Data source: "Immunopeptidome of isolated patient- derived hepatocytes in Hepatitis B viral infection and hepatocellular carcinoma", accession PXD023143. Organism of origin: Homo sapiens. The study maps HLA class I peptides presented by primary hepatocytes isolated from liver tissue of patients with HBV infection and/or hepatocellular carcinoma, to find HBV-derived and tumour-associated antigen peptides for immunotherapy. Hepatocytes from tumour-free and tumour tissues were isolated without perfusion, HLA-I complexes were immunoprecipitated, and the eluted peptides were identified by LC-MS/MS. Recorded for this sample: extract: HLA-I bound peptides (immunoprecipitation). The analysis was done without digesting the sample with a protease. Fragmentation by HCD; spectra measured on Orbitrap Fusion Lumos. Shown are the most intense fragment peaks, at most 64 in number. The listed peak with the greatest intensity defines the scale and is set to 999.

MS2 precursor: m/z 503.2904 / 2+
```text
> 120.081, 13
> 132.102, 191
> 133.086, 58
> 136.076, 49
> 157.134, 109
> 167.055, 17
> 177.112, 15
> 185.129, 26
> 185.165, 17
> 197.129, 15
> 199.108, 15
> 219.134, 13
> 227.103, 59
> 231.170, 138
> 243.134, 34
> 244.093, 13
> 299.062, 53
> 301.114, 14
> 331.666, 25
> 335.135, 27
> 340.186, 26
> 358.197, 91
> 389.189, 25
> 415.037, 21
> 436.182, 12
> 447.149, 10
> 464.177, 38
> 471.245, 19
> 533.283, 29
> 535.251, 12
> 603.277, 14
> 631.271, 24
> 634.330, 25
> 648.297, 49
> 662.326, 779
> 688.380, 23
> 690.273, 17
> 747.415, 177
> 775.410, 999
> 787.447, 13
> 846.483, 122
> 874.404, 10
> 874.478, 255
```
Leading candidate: RVYGGEIVL (99%)
Formula: C46H76N12O13
Theoretical neutral mass: 1004.5655 Da
Precursor mass error: +0.8 ppm
Cleavages seen: 4 of 8
Taxon: Homo sapiens
Precursor neutral mass: 1004.566 Da
Peak identities:
132.10: y1
136.08: imm. Y
231.17: y2
243.13: EI internal
244.09: GGE internal
331.67: b6^2+
533.28: b5
634.33: a6
662.33: b6
747.42: a7
775.41: b7
846.48: a8
874.48: b8